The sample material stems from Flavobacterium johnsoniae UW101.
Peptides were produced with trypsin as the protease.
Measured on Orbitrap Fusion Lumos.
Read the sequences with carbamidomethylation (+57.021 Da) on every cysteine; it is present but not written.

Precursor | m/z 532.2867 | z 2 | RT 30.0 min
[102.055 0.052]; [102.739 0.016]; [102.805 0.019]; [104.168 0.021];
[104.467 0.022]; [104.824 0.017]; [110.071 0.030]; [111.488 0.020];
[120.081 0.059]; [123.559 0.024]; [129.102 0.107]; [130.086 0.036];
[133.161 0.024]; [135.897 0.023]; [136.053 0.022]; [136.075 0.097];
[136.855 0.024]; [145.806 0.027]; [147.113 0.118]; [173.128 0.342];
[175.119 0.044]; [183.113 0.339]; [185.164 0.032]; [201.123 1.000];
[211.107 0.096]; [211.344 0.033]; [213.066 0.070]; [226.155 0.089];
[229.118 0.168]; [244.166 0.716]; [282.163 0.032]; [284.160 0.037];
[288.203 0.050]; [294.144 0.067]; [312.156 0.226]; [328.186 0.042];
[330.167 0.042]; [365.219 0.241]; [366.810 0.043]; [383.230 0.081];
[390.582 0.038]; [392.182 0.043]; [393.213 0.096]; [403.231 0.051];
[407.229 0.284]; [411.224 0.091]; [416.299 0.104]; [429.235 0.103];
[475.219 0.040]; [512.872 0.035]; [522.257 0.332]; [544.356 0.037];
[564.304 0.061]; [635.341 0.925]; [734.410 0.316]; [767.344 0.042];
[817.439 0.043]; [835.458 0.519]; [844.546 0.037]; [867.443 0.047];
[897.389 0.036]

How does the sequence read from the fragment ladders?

The neutral mass calculated from the precursor m/z 532.2867 and charge 2+ is 1062.559 Da.

y series from the C-terminal end, starting value H2O + H+ (19.018):
y1 147.113: +128.095 = K
y2 244.166: +97.053 = P
y3 407.229: +163.063 = Y
y4 522.257: +115.028 = D
y5 635.341: +113.084 = L/I
y6 734.410: +99.069 = V
y7 835.458: +101.048 = T
MH+ minus the last y ion: 228.11 = a gap that could be D + L/I, or E + V, or M + P

b-ion ladder, read starting at the N-terminus, from a single proton (1.007):
b2 229.118: +228.111 = a gap that could be D + L/I, or E + V, or M + P
b3 330.167: +101.049 = T
b4 429.235: +99.068 = V

Combined: [228.111 Da]TVLDYPK. These steps give only the mass of each gap. L stands for leucine or isoleucine, which have the same mass.

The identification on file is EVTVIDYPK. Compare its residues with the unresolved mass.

The gap of 228.111 is EV, calculated 228.111.
Whole peptide: calculated 1062.560 Da, measured 1062.559.

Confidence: 0.99
Fragment annotation:
102.055 a1
129.102 y1-H2O
130.086 y1-NH3
136.075 imm. Y
147.113 y1
201.123 a2
211.107 b2-H2O
226.155 y2-H2O
229.118 b2
244.166 y2
312.156 b3-H2O
328.186 internal VID
330.167 b3
392.182 internal IDY
407.229 y3
411.224 b4-H2O
429.235 b4
522.257 y4
635.341 y5
734.410 y6
817.439 y7-H2O
835.458 y7